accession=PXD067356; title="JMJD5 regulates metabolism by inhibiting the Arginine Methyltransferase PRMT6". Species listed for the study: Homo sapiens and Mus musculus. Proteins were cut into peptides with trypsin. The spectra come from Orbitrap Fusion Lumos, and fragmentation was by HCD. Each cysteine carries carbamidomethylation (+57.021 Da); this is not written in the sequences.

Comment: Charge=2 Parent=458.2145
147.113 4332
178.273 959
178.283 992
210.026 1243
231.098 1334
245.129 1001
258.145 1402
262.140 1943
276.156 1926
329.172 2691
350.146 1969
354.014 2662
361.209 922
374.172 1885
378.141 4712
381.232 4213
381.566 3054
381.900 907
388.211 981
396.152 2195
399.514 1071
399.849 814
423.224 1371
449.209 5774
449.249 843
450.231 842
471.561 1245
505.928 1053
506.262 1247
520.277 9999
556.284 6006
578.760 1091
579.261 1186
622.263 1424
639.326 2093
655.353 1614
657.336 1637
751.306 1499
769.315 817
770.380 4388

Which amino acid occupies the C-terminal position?
Residue: lysine (K).

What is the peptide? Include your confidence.
EEHPFEK [99%]

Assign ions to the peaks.
147.113 y1, 276.156 y2, 423.224 y3, 520.277 y4, 657.336 y5, 329.172 y5^2+, 396.152 b3, 769.315 b6, 258.145 y2-H2O, 639.326 y5-H2O, 378.141 b3-H2O, 622.263 b5-H2O, 751.306 b6-H2O, 231.098 a2, 449.209 p-H2O^2+, 245.129 internal PF, 374.172 internal PFE
Probable second peptide in the scan: RNGIDVDK (2+, m/z 458.75): 262.140 y2, 361.209 y3, 556.284 b5, 655.353 b6, 770.380 b7